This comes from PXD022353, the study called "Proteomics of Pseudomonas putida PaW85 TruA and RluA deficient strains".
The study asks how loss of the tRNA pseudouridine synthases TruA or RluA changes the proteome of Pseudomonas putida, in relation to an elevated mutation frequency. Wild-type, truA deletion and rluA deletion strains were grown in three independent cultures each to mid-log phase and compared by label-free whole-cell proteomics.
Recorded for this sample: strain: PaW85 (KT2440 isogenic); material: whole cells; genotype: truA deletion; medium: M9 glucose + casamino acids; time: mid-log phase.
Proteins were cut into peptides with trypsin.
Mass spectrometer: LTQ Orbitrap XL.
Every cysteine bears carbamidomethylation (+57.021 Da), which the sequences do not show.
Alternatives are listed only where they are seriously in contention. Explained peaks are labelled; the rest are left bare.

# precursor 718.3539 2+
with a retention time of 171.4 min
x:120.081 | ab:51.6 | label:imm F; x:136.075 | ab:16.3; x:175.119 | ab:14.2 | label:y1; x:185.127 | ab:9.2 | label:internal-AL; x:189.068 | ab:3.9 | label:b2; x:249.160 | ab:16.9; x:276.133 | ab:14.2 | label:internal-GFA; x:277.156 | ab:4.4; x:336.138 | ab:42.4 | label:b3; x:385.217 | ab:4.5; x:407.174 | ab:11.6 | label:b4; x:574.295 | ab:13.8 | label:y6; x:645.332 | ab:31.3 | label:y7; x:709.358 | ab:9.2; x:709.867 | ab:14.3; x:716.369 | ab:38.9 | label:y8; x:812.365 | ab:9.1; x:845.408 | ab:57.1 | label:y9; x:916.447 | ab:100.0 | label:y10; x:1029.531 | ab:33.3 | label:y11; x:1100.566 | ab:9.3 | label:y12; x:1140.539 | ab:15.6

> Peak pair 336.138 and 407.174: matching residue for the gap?
The separation is 71.036, consistent with alanine (A) at residue mass 71.037.

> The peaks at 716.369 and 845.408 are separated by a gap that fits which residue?
A gap of 129.039 fits glutamate (E), residue mass 129.043.

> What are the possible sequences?
MGFALAEAAAEAGAR [high]

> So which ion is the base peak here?
The ion at m/z 916.447 is y10, corresponding to the last 10 residues (AEAAAEAGAR), charge 1+.

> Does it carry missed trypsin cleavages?
No site was missed.

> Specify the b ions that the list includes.
b2, b3 and b4.